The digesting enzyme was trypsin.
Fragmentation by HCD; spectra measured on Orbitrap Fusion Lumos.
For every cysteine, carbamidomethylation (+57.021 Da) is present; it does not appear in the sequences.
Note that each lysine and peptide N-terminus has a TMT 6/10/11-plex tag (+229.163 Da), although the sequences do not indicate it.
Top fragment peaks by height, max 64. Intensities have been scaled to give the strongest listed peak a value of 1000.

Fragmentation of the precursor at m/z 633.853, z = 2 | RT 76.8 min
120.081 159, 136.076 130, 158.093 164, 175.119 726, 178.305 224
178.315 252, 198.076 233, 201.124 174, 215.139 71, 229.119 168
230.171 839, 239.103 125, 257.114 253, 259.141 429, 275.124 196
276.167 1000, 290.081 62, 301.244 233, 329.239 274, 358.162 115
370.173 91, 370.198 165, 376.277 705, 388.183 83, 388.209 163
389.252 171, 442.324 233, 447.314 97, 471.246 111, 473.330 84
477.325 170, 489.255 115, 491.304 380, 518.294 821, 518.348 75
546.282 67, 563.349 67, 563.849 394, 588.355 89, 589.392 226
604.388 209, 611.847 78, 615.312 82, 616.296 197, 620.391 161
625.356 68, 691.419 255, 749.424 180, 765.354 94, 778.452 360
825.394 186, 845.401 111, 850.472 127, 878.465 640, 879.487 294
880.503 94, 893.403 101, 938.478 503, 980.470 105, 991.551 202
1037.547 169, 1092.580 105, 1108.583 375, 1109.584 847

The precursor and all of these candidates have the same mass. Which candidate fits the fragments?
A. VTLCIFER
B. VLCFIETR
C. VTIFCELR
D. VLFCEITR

Best fit: D

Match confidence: strong
Matched peaks: 175.119 = y1+, 276.167 = y2+, 389.252 = y3+, 518.294 = y4+, 825.394 = y6+, 938.478 = y7+, 329.239 = b1+, 442.324 = b2+, 589.392 = b3+, 749.424 = b4+, 878.465 = b5+, 991.551 = b6+, 158.093 = y1-NH3+, 259.141 = y2-NH3+, 301.244 = a1+, 850.472 = a5+, 215.139 = int(IT), 290.081 = int(CE), 120.081 = imm. F, 230.171 = tag ion